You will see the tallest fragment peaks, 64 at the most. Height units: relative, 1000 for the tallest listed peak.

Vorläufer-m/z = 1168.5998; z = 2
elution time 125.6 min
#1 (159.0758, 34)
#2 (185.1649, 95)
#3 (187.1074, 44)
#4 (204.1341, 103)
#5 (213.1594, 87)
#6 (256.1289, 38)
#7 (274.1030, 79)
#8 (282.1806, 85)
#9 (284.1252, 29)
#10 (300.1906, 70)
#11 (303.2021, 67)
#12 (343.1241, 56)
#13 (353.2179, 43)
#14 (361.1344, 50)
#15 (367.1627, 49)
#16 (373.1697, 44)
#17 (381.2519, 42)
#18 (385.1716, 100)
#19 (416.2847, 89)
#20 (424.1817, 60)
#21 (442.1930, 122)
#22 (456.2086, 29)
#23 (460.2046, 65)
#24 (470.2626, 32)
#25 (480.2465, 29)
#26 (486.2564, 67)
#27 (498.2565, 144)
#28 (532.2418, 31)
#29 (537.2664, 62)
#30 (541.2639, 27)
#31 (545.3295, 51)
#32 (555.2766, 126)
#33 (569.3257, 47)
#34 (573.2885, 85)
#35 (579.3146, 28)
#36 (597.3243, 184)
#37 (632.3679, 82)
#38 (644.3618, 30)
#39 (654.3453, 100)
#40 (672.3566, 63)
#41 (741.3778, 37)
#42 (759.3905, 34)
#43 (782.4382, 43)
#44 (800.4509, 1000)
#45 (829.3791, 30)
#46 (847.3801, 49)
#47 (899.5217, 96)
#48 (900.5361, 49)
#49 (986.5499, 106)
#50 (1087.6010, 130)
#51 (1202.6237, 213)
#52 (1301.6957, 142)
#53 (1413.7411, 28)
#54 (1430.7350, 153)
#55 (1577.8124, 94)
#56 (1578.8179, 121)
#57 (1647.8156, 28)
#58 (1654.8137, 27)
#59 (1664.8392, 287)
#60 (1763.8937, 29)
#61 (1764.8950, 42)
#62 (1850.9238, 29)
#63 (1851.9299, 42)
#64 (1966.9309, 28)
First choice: LVSADSVSFEVDTSVPASELVGK (99%)
PTMs: none; Theoretical neutral mass: 2335.1795 Da; Share of listed intensity explained: 83%; Backbone bonds with an ion: 18 of 22; From protein: DUF2066 domain-containing protein (B9G79_08750, A0A1Z3N890); Protein positions: 341-363; Residues the ladder does not order: L1-V2, A4-D5, P16-A17, G22-K23
Fragment annotation: 204.1341 y2, 303.2021 y3, 416.2847 y4, 545.3295 y5, 632.3679 y6, 800.4509 y8, 899.5217 y9, 986.5499 y10, 1087.6010 y11, 1202.6237 y12, 1301.6957 y13, 1430.7350 y14, 1577.8124 y15, 1664.8392 y16, 1763.8937 y17, 1850.9238 y18, 213.1594 b2, 300.1906 b3, 486.2564 b5, 573.2885 b6, 672.3566 b7, 759.3905 b8, 187.1074 y2-17, 782.4382 y8-18, 1647.8156 y16-17, 282.1806 b3-18, 353.2179 b4-18, 555.2766 b6-18, 654.3453 b7-18, 741.3778 b8-18, 185.1649 a2, 644.3618 a7, 159.0758 internal SA, 256.1289 internal PAS, 274.1030 internal SAD, 361.1344 internal SADS, 373.1697 internal VSAD, 385.1716 internal PASE, 498.2565 internal PASEL, 597.3243 internal PASELV, 1578.8179 y15 iso1, 1764.8950 y17 iso1, 1851.9299 y18 iso1

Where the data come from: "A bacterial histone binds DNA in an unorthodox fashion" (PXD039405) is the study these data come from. Recorded for this sample: organism: Bdellovibrio bacteriovorus; material: cells; extract: whole cell extract; method: Q Exactive, HCD, 120 min gradient. Protein digestion was performed with trypsin. Precursor fragmentation: HCD.